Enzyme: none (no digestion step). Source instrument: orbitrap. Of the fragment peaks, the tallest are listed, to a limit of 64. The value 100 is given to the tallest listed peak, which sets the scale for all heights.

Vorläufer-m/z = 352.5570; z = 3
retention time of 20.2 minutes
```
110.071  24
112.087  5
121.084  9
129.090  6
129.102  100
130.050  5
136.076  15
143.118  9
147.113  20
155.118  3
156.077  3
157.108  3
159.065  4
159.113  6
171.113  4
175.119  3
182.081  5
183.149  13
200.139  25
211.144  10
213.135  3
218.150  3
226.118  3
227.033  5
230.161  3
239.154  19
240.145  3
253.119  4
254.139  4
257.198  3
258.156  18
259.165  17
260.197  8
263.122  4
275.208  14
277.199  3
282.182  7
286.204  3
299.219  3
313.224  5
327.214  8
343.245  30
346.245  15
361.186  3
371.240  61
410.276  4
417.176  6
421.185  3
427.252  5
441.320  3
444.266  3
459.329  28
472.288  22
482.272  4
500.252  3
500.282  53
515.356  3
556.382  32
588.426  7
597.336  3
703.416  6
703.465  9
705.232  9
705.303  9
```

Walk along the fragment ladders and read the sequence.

At charge 3+, a precursor m/z of 352.5570 gives a neutral mass of 1054.649 Da.

From a start of water plus a proton (19.018), the y ions read from the C-terminal end:
y1 147.113: +128.095 = K
y2 275.208: +128.095 = K
y3 346.245: +71.037 = A
y4 459.329: +113.084 = L/I
y5 556.382: +97.053 = P
The whole peptide (MH+) lies 499.27 above the last y ion, matching residues not identified by this step

b ions read from the N-terminal end; the starting point is a proton (1.007):
b2 258.156: +257.149 = possibly E + K, or R + T
b3 371.240: +113.084 = L/I
b4 500.282: +129.042 = E
b5 597.336: +97.054 = P

Together the steps give [257.149]LEPLAKK, with each open stretch written as its mass. Each L may be isoleucine.

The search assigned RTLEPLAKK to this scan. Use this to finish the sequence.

- RT: calculated 257.149, observed 257.149
Calculated mass 1054.650 Da; observed 1054.649 Da.

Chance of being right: 0.99
What each peak is:
112.087 → imm. R-NH3
129.102 → y1-H2O
147.113 → y1
230.161 → a2
240.145 → b2-H2O
257.198 → y2-H2O
258.156 → b2
275.208 → y2
282.182 → int PLA
313.224 → int LAK
343.245 → a3
346.245 → y3
371.240 → b3
410.276 → int PLAK
441.320 → y4-H2O
459.329 → y4
472.288 → a4
482.272 → b4-H2O
500.282 → b4
556.382 → y5
597.336 → b5